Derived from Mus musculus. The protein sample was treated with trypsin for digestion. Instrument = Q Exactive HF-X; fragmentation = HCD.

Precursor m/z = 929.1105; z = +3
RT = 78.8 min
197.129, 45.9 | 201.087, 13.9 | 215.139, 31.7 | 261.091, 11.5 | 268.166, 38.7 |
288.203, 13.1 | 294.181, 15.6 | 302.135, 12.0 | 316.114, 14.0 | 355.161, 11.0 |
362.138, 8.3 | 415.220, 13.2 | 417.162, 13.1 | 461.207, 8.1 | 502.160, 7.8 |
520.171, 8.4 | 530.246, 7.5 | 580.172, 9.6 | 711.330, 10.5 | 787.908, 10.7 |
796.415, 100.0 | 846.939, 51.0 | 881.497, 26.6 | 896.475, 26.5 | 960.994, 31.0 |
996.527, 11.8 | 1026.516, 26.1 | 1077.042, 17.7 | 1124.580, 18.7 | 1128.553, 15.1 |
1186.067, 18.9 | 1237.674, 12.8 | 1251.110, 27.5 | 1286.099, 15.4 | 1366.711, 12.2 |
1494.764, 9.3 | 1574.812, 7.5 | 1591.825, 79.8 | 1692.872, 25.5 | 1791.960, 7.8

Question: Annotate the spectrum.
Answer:
197.129 → b2-H2O
201.087 → AE internal
215.139 → b2
261.091 → ME internal
268.166 → b3-H2O
294.181 → y2
302.135 → TAE internal
316.114 → AED internal
355.161 → PGAE internal
362.138 → TME internal
415.220 → b4
417.162 → TAED internal
461.207 → TMEV internal
530.246 → b5
787.908 → y14-NH3++
796.415 → y14++
846.939 → y15++
881.497 → y7
896.475 → y16++
960.994 → y17++
996.527 → y8
1026.516 → y18++
1077.042 → y19++
1124.580 → y9
1128.553 → y20++
1186.067 → y21++
1237.674 → y10
1286.099 → y23++
1366.711 → y11
1494.764 → y13
1591.825 → y14
1692.872 → y15

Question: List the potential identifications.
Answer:
* ITAEDCTMEVTPGAEIQDGRFNLFK (99%)

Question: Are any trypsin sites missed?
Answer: Number missed: 1, directly after R20.

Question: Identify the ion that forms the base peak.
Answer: mz=796.415; ion=y14++; description=the last 14 residues (PGAEIQDGRFNLFK), charge 2+

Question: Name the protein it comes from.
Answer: Isoform 4 of Pre-mRNA 3'-end-processing factor FIP1 (Fip1l1, Q9D824-4), residues 210 to 234; the same sequence is also encoded elsewhere (other genes: 1).